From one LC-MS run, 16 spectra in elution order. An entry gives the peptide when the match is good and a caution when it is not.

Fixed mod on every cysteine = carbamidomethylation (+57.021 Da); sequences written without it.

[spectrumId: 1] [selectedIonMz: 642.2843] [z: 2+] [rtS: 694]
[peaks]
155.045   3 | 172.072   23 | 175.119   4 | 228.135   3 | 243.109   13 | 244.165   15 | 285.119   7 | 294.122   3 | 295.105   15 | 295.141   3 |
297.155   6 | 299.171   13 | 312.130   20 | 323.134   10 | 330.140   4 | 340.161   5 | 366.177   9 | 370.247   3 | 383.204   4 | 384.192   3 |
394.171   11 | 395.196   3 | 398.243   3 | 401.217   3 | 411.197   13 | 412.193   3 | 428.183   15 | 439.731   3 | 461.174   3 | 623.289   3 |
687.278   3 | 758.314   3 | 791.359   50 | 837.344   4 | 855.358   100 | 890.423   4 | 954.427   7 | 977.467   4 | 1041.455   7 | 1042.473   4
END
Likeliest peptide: GNASVPAM[Dioxidation]EM[Oxidation]TK (probable)
Labelled peaks: 395.196: y3; 855.358: y7; 428.183: y7(2+); 954.427: y8; 1041.455: y9; 172.072: b2; 243.109: b3; 330.140: b4; 791.359: y7-CH4SO; 837.344: y7-H2O; 890.423: y8-CH4SO; 977.467: y9-CH4SO; 155.045: b2-NH3; 312.130: b4-H2O; 411.197: b5-H2O

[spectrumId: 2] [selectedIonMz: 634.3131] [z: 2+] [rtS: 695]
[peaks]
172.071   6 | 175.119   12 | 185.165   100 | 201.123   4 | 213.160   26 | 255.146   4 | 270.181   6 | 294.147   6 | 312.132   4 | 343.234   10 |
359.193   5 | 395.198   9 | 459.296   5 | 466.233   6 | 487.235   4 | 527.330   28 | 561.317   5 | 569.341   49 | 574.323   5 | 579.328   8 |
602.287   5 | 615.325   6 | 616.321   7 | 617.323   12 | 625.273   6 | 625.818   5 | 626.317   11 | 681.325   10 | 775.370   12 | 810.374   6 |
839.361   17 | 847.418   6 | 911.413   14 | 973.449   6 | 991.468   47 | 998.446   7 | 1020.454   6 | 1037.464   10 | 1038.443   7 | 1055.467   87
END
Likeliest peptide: VIGSSE[Methyl]NTATM[Oxidation]K (likely)
Labelled peaks: 294.147: y2; 395.198: y3; 466.233: y4; 681.325: y6; 911.413: y8; 998.446: y9; 1055.467: y10; 213.160: b2; 270.181: b3; 617.323: y6-CH4SO; 847.418: y8-CH4SO; 991.468: y10-CH4SO; 1037.464: y10-H2O; 1038.443: y10-NH3; 185.165: a2

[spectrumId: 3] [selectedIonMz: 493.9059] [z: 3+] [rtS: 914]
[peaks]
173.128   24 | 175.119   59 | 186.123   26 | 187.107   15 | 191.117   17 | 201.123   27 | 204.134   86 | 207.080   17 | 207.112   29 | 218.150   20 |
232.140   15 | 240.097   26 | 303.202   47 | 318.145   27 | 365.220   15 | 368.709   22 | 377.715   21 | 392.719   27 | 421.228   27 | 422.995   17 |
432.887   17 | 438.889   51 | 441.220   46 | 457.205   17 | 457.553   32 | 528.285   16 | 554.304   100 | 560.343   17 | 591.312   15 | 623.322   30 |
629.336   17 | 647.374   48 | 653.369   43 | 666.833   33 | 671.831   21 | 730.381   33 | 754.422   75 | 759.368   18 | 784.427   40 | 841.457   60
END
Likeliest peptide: M[Oxidation]SGGD[Dehydrated]HIHSGTVVGK (likely)
Labelled peaks: 204.134: y2; 303.202: y3; 560.343: y6; 647.374: y7; 784.427: y8; 392.719: y8(2+); 623.322: y13(2+); 666.833: y14(2+); 186.123: y2-H2O; 187.107: y2-NH3; 207.080: a2

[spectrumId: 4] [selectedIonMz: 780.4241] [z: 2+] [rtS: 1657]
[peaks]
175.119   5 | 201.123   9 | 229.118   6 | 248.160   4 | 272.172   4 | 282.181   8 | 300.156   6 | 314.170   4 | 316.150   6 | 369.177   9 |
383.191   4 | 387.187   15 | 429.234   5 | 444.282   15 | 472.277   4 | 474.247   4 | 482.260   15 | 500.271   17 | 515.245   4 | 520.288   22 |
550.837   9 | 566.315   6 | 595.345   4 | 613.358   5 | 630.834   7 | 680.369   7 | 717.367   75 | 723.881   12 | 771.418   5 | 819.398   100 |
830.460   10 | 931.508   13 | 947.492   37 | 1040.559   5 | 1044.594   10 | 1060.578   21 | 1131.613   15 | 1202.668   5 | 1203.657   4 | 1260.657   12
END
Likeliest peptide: ISVEALKPSDTFPR (confident)
Labelled peaks: 175.119: y1; 272.172: y2; 520.288: y4; 819.398: y7; 947.492: y8; 474.247: y8(2+); 1060.578: y9; 1131.613: y10; 566.315: y10(2+); 1260.657: y11; 630.834: y11(2+); 680.369: y12(2+); 723.881: y13(2+); 201.123: b2; 429.234: b4; 500.271: b5; 613.358: b6; 1040.559: b10; 282.181: b3-H2O; 482.260: b5-H2O; 595.345: b6-H2O; 472.277: a5; 771.418: prec-H2O(2+); 229.118: internal VE; 300.156: internal VEA; 314.170: internal EAL; 316.150: internal SVE; 387.187: internal SVEA

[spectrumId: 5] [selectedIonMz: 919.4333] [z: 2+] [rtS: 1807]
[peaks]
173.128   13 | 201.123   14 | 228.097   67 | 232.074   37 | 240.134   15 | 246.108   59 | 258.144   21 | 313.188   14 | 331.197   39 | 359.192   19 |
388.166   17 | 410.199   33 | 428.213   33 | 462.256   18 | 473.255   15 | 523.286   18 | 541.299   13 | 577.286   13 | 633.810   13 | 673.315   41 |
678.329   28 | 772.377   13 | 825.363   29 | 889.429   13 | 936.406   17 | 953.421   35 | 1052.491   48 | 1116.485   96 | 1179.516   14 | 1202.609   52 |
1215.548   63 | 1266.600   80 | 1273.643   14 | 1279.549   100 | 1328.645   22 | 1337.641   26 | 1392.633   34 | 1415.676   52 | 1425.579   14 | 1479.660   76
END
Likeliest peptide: STGISLYYQM[Oxidation]TDDSLK (likely)
Labelled peaks: 462.256: y4; 577.286: y5; 678.329: y6; 825.363: y7; 953.421: y8; 1116.485: y9; 1279.549: y10; 1392.633: y11; 1479.660: y12; 246.108: b3; 359.192: b4; 889.429: y8-CH4SO; 1052.491: y9-CH4SO; 1215.548: y10-CH4SO; 228.097: b3-H2O; 428.213: b5-H2O; 541.299: b6-H2O; 331.197: a4; 173.128: internal IS-CO; 201.123: internal IS; 240.134: internal GIS-H2O; 258.144: internal GIS

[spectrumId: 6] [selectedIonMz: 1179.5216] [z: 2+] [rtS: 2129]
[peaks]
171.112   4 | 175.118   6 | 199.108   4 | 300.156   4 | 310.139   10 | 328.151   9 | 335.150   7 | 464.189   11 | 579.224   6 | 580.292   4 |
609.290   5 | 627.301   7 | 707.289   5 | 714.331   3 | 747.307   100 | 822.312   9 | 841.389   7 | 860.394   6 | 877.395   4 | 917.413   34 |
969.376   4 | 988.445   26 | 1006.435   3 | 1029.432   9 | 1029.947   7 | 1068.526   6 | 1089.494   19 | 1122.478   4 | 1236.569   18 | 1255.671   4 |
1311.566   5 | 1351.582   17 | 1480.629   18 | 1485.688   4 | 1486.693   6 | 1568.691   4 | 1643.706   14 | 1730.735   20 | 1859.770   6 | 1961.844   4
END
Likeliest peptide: LGEPTESYEDFTAGLPADECR selected as M+1 (confident)
Labelled peaks: 175.118: y1; 335.150: y2; 464.189: y3; 579.224: y4; 747.307: y6; 860.394: y7; 917.413: y8; 988.445: y9; 1089.494: y10; 1236.569: y11; 1351.582: y12; 1480.629: y13; 1643.706: y14; 1730.735: y15; 1859.770: y16; 1029.432: y18(2+); 1122.478: y20(2+); 171.112: b2; 300.156: b3; 627.301: b6; 714.331: b7; 877.395: b8; 1006.435: b9; 609.290: b6-H2O; 199.108: internal PT; 310.139: internal EPT-H2O; 328.151: internal EPT; 707.289: internal PTESYE

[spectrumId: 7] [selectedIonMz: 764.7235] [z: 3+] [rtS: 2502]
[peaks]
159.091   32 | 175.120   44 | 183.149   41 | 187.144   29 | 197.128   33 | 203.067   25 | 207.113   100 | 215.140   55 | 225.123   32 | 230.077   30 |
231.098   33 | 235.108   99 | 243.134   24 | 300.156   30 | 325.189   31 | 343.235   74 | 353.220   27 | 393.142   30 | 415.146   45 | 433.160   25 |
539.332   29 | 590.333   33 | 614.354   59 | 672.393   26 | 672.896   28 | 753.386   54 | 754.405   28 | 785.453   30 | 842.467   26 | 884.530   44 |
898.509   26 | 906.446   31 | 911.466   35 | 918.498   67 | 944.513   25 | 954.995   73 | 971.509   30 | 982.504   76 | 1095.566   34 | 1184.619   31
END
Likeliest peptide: AYFPDDSVFNHIVGSNLAPVK selected as M+2 (probable)
Labelled peaks: 343.235: y3; 785.453: y8; 954.995: y18(2+); 235.108: b2; 207.113: a2; 415.146: internal PDDS

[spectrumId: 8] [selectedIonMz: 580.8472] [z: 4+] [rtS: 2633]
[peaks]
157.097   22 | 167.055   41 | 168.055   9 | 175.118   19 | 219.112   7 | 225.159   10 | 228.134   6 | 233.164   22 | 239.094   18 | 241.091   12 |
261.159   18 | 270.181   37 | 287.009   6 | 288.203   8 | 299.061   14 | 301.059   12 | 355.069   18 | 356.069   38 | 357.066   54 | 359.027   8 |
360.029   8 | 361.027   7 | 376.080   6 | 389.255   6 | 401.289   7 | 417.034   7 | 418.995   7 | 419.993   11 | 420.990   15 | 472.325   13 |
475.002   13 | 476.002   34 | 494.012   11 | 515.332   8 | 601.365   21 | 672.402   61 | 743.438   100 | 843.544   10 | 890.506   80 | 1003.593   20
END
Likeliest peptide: LVFLFAGIAIASLIFALLPSSR selected as M+1 (unlikely); or IVFLFAGIAIASLIFALLPSSR selected as M+1 (unlikely)
Labelled peaks, taking the likeliest candidate: 175.118: y1; 672.402: y6; 743.438: y7; 890.506: y8; 1003.593: y9

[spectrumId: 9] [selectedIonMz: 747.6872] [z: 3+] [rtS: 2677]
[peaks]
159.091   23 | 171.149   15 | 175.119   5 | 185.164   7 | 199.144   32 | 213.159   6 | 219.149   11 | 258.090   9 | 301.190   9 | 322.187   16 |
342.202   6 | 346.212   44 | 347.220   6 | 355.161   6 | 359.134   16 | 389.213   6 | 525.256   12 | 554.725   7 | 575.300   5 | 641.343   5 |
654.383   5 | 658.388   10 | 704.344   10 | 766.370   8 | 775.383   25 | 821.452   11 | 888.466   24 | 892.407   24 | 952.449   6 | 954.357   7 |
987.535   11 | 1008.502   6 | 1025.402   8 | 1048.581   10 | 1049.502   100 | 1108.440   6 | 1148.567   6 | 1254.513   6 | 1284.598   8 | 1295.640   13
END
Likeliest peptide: LP[Oxidation]M[Oxidation]FGCTDATQVLAEVEEAK (unlikely)
Labelled peaks: 575.300: y5; 704.344: y6; 775.383: y7; 888.466: y8; 987.535: y9; 1025.402: b9; 1254.513: b11; 1108.440: b10-H2O; 199.144: a2

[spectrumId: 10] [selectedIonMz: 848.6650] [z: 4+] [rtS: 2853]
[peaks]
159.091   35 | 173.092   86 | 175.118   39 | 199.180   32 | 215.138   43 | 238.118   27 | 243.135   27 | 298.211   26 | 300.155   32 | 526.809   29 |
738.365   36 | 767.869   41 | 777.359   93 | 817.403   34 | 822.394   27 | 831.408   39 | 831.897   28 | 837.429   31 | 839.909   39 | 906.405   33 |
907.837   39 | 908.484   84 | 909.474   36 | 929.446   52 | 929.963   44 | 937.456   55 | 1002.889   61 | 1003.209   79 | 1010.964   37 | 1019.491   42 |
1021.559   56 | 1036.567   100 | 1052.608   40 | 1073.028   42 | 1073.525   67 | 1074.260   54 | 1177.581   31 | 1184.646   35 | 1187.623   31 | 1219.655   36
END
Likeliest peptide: RLIDYGFHGPTMSWPVPGTLM[Oxidation]IEPTESESK (unlikely); or RLIDYGFHGPTMSWPVP[Oxidation]GTLMIEPTESESK (unlikely)
Labelled peaks, taking the likeliest candidate: 777.359: y7; 906.405: y8; 1019.491: y9; 767.869: y14(2+); 817.403: y15(2+); 738.365: b13(2+); 831.408: b14(2+); 929.446: b16(2+); 173.092: y3-H2O(2+); 822.394: b14-H2O(2+); 159.091: W immonium

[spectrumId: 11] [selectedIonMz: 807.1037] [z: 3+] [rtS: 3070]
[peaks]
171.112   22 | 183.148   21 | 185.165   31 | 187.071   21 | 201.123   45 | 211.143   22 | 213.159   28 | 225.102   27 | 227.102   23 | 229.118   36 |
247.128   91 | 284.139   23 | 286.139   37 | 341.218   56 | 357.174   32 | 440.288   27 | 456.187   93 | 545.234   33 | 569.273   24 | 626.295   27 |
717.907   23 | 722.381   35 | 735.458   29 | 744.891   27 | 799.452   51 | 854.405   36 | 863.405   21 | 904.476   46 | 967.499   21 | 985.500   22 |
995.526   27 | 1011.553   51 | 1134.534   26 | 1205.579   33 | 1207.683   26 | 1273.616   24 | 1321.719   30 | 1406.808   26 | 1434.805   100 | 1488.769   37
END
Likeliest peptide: VIQVVSDRNPVNLPWGDLGIDL (probable)
Labelled peaks: 247.128: y2; 985.500: y9; 213.159: b2; 341.218: b3; 440.288: b4; 1011.553: b9; 1207.683: b11; 1321.719: b12; 1434.805: b13; 717.907: b13(2+); 229.118: y2-H2O; 967.499: y9-H2O; 185.165: a2; 1406.808: a13; 286.139: internal GDL; 456.187: internal PWGD; 569.273: internal PWGDL; 626.295: internal PWGDLG

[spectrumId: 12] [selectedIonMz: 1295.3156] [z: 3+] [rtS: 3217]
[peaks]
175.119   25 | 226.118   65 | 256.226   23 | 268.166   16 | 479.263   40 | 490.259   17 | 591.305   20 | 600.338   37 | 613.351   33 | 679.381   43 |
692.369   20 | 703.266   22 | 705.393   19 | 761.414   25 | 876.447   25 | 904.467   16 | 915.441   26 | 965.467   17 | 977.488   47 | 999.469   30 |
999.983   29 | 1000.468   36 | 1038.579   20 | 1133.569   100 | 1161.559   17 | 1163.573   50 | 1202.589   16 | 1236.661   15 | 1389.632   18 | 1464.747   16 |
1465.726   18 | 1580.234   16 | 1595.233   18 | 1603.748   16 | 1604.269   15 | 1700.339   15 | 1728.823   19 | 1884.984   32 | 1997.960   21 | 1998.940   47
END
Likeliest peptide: KGQWLPGLASPTYLDGSLPGDNGFDPLGLAEDPENLK selected as M+2 (possible); or KGQWLPGLASPTYLDGSLPGDN[Deamidated]GFDPLGLAEDPENLK selected as M+1 (unlikely)
Labelled peaks, taking the likeliest candidate: 600.338: y5; 915.441: y8; 1728.823: y16; 1997.960: y19; 999.469: y19(2+); 613.351: b5; 1038.579: b10; 1236.661: b12; 1884.984: b18; 591.305: y11-NH3(2+); 268.166: internal LPG

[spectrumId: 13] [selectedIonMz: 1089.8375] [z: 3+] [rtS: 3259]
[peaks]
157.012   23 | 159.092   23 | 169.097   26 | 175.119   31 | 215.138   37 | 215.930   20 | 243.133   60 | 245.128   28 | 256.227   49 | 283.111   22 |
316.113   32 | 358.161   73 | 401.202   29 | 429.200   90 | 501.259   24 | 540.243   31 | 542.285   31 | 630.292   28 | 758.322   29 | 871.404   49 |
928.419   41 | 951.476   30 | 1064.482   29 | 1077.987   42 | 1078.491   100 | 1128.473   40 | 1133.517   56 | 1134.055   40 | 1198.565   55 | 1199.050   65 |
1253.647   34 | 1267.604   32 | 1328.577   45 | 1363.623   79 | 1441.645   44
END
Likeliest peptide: IEDAIEEAIQ[Deamidated]WLDGNQLAEADEFEDKM[Oxidation]K (possible); or IEDAIEEAIQWLDGNQLAEADEFEDKM[Oxidation]K selected as M+1 (unlikely); or IEDAIEEAIQWLDGN[Deamidated]QLAEADEFEDKM[Oxidation]K (unlikely)
Labelled peaks, taking the likeliest candidate: 1128.473: y9; 1328.577: y11; 1441.645: y12; 928.419: y16(2+); 1077.987: y18(2+); 1199.050: y20(2+); 1363.623: y23(2+); 243.133: b2; 358.161: b3; 429.200: b4; 542.285: b5; 871.404: b8; 1133.517: y19-H2O(2+); 215.138: a2; 401.202: a4; 316.113: internal EDA; 159.092: W immonium; 1078.491: y18(2+) isotope

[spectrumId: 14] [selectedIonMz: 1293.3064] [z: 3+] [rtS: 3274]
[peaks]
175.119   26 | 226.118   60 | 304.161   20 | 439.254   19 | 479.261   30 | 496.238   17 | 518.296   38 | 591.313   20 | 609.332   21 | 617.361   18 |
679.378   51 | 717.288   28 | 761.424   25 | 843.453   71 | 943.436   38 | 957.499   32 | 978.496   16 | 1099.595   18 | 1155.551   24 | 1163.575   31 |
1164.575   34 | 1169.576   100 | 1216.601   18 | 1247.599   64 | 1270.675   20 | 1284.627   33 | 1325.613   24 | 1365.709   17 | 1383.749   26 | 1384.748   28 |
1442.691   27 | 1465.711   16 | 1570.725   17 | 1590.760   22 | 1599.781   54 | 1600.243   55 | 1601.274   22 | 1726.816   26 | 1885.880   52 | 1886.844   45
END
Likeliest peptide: GVQPLLDAVVDYLPSPVDLPAM[Oxidation]QGTDPDNPEVTIER selected as M+1 (probable)
Labelled peaks: 175.119: y1; 304.161: y2; 518.296: y4; 617.361: y5; 843.453: y7; 957.499: y8; 479.261: y8(2+); 1169.576: y10; 1284.627: y11; 1442.691: y13; 1570.725: y14; 1885.880: y17; 943.436: y17(2+); 1155.551: y21(2+); 1247.599: y23(2+); 1270.675: b12; 1383.749: b13; 226.118: internal QP; 439.254: internal PLLD; 496.238: internal PSPVD; 1384.748: b13 isotope

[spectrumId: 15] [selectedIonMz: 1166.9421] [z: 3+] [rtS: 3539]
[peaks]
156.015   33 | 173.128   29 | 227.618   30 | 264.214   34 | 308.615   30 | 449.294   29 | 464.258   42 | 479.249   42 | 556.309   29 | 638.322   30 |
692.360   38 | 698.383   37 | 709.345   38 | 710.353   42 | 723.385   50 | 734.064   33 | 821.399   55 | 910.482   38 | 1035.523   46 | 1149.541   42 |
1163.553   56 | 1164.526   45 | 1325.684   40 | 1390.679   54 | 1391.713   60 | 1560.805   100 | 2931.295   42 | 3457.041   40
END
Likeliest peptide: ANLQDLAALTGGQVITEELGLNLENVELDM[Oxidation]LGK selected as M+1 (possible)
Labelled peaks: 464.258: y4; 692.360: y6; 821.399: y7; 1163.553: y10; 1390.679: y12; 1560.805: y14; 910.482: b9; 638.322: b6-NH3; 709.345: b7-NH3; 710.353: b7-NH3 isotope

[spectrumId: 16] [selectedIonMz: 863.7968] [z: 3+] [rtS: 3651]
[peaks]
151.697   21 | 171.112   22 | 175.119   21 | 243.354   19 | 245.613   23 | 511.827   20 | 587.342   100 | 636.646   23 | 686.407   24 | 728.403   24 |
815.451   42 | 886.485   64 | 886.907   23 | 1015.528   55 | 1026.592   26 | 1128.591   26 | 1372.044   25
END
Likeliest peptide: EATLFALASVSEQLLEAEVPEITK selected as M+1 (possible)
Labelled peaks: 587.342: y5; 686.407: y6; 815.451: y7; 886.485: y8; 1015.528: y9

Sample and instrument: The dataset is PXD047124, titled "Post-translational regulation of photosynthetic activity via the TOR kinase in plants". The sample analysed here came from Nicotiana benthamiana. Agroinfiltrated leaves; biotin-labelled proteins enriched on streptavidin beads, or GFP-fusions immunoprecipitated with anti-GFP nanobody beads; on-bead or S-trap trypsin digestion; C18 nanoLC, Q Exactive Plus positive mode, top-10 DDA. Sample details: material: leaf; treatment: biotin labelling; time: 2 h; extract: streptavidin enrichment of biotinylated proteins. Proteins were proteolysed with trypsin. Frag. method: HCD.